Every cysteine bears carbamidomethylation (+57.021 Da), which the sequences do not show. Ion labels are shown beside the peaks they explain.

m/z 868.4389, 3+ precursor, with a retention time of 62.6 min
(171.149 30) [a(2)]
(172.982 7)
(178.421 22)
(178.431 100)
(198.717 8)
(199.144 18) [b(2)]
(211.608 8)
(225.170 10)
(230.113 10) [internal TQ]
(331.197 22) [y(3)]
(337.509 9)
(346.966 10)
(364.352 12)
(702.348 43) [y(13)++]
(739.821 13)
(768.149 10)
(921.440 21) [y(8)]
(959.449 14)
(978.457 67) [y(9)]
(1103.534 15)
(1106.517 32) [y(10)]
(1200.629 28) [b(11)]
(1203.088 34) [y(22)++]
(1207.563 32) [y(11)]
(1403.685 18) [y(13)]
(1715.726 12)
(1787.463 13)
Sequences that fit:
1. VVTVDWKVDGTPVTQGMETTQPSK (probable)
Chemical formula: C113H183N29O39S
Error: +0.0 ppm
Explained intensity: 57%
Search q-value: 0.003
Measured neutral mass: 2602.295 Da
Order not shown by the fragments: T3-T11, P12-V13, M17-Q21, P22-K24

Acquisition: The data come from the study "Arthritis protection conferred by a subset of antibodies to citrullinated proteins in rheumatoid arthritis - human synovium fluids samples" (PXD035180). The analysed material came from Homo sapiens. Sample conditions: material: synovial fluid, immunoprecipitated; clinical group: rheumatoid arthritis. Cleavage enzyme: trypsin. The instrument was Orbitrap Fusion Lumos, and the fragmentation method was HCD.